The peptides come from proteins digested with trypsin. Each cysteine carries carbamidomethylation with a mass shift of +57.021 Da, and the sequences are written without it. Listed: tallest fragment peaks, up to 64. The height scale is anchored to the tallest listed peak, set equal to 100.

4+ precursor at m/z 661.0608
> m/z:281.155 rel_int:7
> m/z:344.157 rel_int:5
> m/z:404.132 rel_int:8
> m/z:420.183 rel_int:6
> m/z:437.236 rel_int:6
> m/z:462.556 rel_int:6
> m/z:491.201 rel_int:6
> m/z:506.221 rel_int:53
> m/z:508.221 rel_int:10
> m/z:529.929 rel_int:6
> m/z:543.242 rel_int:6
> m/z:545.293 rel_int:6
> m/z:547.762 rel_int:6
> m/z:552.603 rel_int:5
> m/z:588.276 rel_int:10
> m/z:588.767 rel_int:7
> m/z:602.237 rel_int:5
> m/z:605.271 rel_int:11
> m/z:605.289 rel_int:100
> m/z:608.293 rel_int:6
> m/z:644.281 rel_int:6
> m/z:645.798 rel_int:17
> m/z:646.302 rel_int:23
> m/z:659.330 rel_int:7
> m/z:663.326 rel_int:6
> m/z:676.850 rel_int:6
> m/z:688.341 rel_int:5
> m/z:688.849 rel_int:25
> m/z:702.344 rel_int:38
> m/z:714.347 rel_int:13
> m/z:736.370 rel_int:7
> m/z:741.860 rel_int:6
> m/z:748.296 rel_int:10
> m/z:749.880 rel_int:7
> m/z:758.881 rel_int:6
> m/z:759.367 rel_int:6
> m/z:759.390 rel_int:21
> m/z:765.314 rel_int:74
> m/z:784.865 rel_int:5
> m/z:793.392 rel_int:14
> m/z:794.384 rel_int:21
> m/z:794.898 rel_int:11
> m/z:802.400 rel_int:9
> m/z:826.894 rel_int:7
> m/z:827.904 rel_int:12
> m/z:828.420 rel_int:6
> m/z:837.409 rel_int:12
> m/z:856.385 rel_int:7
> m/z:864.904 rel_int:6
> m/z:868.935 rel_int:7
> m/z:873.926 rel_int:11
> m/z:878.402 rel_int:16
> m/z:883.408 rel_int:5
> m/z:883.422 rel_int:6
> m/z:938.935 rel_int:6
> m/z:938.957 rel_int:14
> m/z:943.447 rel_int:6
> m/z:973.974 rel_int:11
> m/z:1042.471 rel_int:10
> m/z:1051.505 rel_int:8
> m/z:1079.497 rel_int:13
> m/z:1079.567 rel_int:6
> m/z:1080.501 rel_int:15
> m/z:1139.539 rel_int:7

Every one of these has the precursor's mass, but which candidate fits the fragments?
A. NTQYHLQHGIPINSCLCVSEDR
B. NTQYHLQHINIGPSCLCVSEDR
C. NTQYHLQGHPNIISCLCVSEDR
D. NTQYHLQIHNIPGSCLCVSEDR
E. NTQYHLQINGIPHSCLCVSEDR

It's C: NTQYHLQGHPNIISCLCVSEDR.

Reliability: 99%
Marked peaks: 605.289 = y5 | 765.314 = y6 | 506.221 = y4 | 702.344 = b12²⁺ | 646.302 = b11²⁺ 13C | 645.798 = b11²⁺ | 878.402 = y7 | 1080.501 = b9 13C | 938.957 = b16²⁺ | 793.392 = b14-H2O²⁺ | 1079.497 = b9 | 748.296 = y6-NH3 | 802.400 = b14²⁺ | 1051.505 = a9 | 749.880 = b13-H2O²⁺ | 758.881 = b13²⁺ | 644.281 = b5 | 344.157 = b3